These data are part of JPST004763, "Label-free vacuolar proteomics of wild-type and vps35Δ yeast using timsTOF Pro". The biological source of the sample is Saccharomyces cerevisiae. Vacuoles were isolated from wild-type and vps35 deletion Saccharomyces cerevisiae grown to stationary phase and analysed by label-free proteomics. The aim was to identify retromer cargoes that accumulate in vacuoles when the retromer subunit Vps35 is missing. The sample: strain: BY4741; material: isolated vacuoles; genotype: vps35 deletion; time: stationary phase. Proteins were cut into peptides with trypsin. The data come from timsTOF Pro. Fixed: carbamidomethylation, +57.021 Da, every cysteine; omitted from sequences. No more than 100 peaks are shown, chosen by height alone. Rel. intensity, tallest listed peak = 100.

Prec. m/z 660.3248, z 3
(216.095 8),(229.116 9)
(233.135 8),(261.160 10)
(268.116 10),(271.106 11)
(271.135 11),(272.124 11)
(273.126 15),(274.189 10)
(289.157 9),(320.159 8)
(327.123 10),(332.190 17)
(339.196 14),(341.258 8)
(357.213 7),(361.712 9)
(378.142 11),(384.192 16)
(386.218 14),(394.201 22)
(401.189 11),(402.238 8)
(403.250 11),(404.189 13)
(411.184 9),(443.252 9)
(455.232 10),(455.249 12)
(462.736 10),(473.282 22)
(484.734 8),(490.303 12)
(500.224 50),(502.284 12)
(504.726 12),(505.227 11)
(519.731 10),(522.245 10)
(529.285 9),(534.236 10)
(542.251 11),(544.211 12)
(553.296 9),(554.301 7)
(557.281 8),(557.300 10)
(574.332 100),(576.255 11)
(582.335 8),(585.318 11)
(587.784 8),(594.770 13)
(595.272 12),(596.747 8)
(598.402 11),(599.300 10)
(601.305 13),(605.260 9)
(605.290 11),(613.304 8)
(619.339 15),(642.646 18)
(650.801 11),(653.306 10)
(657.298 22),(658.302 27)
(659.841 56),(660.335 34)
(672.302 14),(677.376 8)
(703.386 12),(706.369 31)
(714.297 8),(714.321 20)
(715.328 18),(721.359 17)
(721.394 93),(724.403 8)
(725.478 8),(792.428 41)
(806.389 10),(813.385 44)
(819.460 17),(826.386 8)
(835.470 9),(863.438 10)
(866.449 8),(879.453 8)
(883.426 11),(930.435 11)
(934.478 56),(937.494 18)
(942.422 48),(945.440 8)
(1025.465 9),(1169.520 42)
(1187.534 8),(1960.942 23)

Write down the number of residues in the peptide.
19 residues.

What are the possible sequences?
{"DSGHFLGVETGSAFTAQVR": "99%"}

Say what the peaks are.
int. GSA: 216.10
y2: 274.19
int. AFT: 320.16
y3: 402.24
y4: 473.28
b10++: 522.25
b5: 544.21
y5-NH3: 557.30
y5: 574.33
b6: 657.30
y6-H2O: 703.39
b7: 714.32
b7 13C: 715.33
y6: 721.39
y7: 792.43
b8: 813.39
y8: 879.45
b9: 942.42
b10-H2O: 1025.47
b12-H2O: 1169.52
b12: 1187.53